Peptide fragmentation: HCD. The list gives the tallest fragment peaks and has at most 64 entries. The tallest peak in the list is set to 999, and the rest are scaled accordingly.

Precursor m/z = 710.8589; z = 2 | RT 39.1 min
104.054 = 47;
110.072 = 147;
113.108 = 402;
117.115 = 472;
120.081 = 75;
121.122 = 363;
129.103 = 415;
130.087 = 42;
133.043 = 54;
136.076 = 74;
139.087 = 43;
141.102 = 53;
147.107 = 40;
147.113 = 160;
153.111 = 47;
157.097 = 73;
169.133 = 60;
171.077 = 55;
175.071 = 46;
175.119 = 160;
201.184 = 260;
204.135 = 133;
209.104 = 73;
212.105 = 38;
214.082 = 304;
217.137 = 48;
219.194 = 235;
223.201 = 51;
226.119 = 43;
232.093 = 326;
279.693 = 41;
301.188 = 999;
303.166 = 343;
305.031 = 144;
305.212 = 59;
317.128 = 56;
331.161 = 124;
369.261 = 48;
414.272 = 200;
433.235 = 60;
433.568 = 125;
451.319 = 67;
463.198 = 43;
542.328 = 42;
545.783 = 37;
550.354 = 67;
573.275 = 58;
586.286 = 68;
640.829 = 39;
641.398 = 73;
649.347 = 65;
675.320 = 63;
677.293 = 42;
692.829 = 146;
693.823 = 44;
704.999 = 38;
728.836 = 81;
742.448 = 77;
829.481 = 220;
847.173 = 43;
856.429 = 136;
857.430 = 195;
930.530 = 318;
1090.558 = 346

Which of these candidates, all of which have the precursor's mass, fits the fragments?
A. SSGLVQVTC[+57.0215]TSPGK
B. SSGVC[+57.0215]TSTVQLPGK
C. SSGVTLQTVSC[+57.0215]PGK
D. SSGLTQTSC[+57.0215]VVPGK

SSGVC[+57.0215]TSTVQLPGK, labeled B.

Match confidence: very high, 99%
Peak identities: y1-18 (129.103), y1-17 (130.087), Imm-C(cam) (133.043), y1 (147.113), b2 (175.071), y2 (204.135), b3-18 (214.082), b3 (232.093), y3 (301.188), a4 (303.166), int(GVC[+57.0215]) (317.128), b4 (331.161), y4 (414.272), y5 (542.328), y10^2 (545.783), y6 (641.398), y7 (742.448), y8 (829.481), y9 (930.530), y10 (1090.558)